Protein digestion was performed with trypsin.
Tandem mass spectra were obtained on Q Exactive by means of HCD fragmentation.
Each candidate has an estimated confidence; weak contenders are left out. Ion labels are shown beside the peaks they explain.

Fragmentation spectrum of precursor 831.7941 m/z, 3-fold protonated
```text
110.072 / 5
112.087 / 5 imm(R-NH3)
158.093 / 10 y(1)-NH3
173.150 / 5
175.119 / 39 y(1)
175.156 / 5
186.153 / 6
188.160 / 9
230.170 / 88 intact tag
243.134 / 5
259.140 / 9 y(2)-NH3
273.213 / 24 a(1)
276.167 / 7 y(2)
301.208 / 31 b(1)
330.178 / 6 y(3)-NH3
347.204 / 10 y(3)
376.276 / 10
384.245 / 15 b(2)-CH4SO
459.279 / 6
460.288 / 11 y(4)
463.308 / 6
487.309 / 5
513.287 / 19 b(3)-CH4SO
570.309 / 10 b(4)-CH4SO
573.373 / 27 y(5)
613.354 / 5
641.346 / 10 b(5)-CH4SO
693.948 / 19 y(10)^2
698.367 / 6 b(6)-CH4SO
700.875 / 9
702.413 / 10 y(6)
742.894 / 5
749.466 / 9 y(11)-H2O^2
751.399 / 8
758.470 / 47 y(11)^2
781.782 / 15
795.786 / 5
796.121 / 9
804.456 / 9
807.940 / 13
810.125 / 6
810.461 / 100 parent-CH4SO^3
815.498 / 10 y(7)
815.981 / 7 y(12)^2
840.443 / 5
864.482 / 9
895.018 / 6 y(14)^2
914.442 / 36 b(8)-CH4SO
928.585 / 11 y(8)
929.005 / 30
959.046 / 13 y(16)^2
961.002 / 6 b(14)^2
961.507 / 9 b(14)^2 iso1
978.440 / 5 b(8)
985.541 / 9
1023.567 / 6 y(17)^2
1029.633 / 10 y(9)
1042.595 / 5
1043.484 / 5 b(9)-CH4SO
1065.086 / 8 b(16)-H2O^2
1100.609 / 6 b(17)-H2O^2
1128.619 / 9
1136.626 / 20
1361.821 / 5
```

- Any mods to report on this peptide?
  Yes, it is modified: a TMT 6/10/11-plex tag on the N-terminus, oxidation on M2 and a TMT 6/10/11-plex tag on K10.

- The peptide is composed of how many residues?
  19 residues.

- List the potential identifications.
  (tmt)-AM(ox)EGAGTDEK(tmt)TLIEILATR
Confidence: 99%

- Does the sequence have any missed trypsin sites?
  The chain stayed uncut after K10, which makes 1.

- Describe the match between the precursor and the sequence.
  The calculated value is m/z 831.7927, and the resulting error is +1.7 ppm.

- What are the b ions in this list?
  b1, b8 and b14.

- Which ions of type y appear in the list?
  y1, y2, y3, y4, y5, y6, y7, y8, y9, y10, y11, y12, y14, y16 and y17.